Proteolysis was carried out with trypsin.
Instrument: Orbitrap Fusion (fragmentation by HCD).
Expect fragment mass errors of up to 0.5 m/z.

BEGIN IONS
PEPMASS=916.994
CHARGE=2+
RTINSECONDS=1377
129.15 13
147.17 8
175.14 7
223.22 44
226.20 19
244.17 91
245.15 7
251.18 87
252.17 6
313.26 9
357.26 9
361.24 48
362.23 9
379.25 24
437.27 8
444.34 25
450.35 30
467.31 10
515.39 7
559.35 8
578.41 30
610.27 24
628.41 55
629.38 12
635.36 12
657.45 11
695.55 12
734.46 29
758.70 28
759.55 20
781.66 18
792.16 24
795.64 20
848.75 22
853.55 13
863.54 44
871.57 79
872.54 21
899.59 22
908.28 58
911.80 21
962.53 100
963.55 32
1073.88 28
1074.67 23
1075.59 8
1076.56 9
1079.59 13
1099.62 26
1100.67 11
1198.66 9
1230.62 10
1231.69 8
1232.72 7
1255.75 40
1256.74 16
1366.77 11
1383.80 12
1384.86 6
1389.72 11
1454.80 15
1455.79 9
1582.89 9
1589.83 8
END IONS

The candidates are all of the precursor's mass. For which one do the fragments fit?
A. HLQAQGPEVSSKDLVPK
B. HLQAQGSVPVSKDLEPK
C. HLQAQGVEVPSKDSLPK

Pick C, HLQAQGVEVPSKDSLPK. b and y ions matched: 18 for A, 18 for B and 27 for C.

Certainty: high
Matched peaks:
y1-H2O: 129.15
y1: 147.17
a2: 223.22
y2-H2O: 226.20
y2: 244.17
b2: 251.18
y3: 357.26
b3-H2O: 361.24
b3: 379.25
y4: 444.34
b4: 450.35
y5: 559.35
b5: 578.41
y12++: 628.41
b6: 635.36
b13++: 695.55
b7: 734.46
y15++: 792.16
b15++: 795.64
y16++: 848.75
y8-H2O: 853.55
b8: 863.54
y8: 871.57
y8 13C: 872.54
precursor-H2O++: 908.28
b9: 962.53
b9 13C: 963.55
y10: 1099.62
y10 13C: 1100.67
y11: 1198.66
y12: 1255.75
y13-NH3: 1366.77
y13: 1383.80
y13 13C: 1384.86
b13: 1389.72
y14: 1454.80
y14 13C: 1455.79
y15: 1582.89
b15: 1589.83